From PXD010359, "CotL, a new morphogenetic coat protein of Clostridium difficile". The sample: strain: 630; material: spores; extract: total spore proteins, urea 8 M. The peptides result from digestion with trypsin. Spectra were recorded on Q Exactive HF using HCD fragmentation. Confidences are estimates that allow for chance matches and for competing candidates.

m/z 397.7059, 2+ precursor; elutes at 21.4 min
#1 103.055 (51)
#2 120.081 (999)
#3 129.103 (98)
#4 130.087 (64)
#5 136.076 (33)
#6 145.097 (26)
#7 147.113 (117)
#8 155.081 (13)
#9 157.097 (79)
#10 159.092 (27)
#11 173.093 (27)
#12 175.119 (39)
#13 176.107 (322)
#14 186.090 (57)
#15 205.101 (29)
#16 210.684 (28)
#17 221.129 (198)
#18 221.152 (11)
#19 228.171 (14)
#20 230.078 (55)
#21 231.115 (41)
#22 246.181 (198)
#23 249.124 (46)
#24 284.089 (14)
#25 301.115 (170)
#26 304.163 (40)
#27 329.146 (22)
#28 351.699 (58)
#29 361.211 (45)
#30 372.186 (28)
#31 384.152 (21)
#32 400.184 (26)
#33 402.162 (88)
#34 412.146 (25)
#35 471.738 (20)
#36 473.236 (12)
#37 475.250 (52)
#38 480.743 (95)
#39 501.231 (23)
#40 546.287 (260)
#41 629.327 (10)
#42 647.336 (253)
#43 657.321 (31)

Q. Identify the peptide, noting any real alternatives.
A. FTANDVK
Conf.: 0.99

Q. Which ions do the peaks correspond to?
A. 120.081 [immonium F] | 129.103 [y1-H2O] | 130.087 [y1-NH3] | 145.097 [internal TA-CO] | 147.113 [y1] | 155.081 [internal TA-H2O] | 173.093 [internal TA] | 221.129 [a2] | 228.171 [y2-H2O] | 230.078 [internal ND] | 231.115 [b2-H2O] | 246.181 [y2] | 249.124 [b2] | 301.115 [internal AND] | 329.146 [internal NDV] | 361.211 [y3] | 400.184 [internal ANDV] | 402.162 [internal TAND] | 475.250 [y4] | 546.287 [y5] | 629.327 [y6-H2O] | 647.336 [y6]

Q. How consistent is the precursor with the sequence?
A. By calculation the m/z is 397.7058, which means an error of +0.3 ppm.

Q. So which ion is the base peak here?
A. Identity of m/z 120.081: immonium F - the immonium ion of phenylalanine.

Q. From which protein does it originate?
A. ABC-type transport system, oligopeptide-family extracellular solute-binding protein (oppA, Q18A51), residues 110 to 116.

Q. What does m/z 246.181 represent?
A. Ion y2 is the peak at m/z 246.181: the last 2 residues (VK), charge 1+.